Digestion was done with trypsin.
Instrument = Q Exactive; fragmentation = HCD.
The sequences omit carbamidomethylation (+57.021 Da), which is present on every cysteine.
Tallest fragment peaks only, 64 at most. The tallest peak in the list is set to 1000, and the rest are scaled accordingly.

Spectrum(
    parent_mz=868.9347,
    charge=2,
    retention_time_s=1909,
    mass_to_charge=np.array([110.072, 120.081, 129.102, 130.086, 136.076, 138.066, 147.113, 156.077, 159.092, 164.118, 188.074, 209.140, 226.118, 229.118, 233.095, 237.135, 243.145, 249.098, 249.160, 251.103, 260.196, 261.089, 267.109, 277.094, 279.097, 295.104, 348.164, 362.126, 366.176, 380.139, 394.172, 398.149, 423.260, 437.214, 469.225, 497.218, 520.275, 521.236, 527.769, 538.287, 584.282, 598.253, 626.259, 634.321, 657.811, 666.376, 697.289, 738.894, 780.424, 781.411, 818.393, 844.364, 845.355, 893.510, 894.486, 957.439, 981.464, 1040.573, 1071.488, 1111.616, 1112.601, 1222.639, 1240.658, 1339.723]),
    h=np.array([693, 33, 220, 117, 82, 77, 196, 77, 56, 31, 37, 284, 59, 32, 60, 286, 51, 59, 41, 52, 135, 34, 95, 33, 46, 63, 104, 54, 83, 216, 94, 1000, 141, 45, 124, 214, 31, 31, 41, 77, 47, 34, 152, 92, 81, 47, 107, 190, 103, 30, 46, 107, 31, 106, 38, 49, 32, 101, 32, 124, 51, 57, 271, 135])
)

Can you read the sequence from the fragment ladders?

From precursor m/z 868.9347 and charge 2+, the neutral mass comes to 1735.855 Da.

y ladder (C-terminus first), start = water + proton (19.018):
y1 147.113: +128.095 = K
y2 260.196: +113.083 = L/I
y3 423.260: +163.064 = Y
y4 538.287: +115.027 = D
y5 666.376: +128.089 = K
y6 780.424: +114.048 = N
y7 893.510: +113.086 = L/I
y8 1040.573: +147.063 = F
y9 1111.616: +71.043 = A
y10 1240.658: +129.042 = E
y11 1339.723: +99.065 = V
The whole peptide (MH+) lies 397.14 above the last y ion, matching residues not identified by this step

Take a proton (1.007) as the start and read the b series from the N-terminus:
b2 261.089: +260.082 = a gap, perhaps E + M
b3 398.149: +137.060 = H
b4 497.218: +99.069 = V
b5 626.259: +129.041 = E
b6 697.289: +71.030 = A
b7 844.364: +147.075 = F
b8 957.439: +113.075 = L/I
b9 1071.488: +114.049 = N

Reading, N- to C-terminus: [gap 260.082]HVEAFLNKDYLK (unresolved stretches are given as masses). L = Leu or Ile.

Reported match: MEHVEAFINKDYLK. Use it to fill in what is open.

ME weighs 260.083, for the gap of 260.082.
Its calculated mass is 1735.860 Da, and the precursor gives 1735.855.

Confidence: firm, 99%
Interpreted peaks: Imm-H = 110.072, Imm-F = 120.081, y1-18 = 129.102, y1-17 = 130.086, Imm-Y = 136.076, y1 = 147.113, HV-28 internal = 209.140, VE internal = 229.118, a2 = 233.095, HV internal = 237.135, NK internal = 243.145, EH-18 internal = 249.098, DY-28 internal = 251.103, y2 = 260.196, b2 = 261.089, EH internal = 267.109, DY internal = 279.097, EHV-18 internal = 348.164, EHV internal = 366.176, b3-18 = 380.139, b3 = 398.149, y3 = 423.260, HVEA internal = 437.214, a4 = 469.225, b4 = 497.218, y4-18 = 520.275, NKDY internal = 521.236, y4 = 538.287, b5 = 626.259, b11(2+) = 657.811, y5 = 666.376, b6 = 697.289, y12(2+) = 738.894, y6 = 780.424, b7 = 844.364, y7 = 893.510, b8 = 957.439, y8 = 1040.573, b9 = 1071.488, y9 = 1111.616, y10-18 = 1222.639, y10 = 1240.658, y11 = 1339.723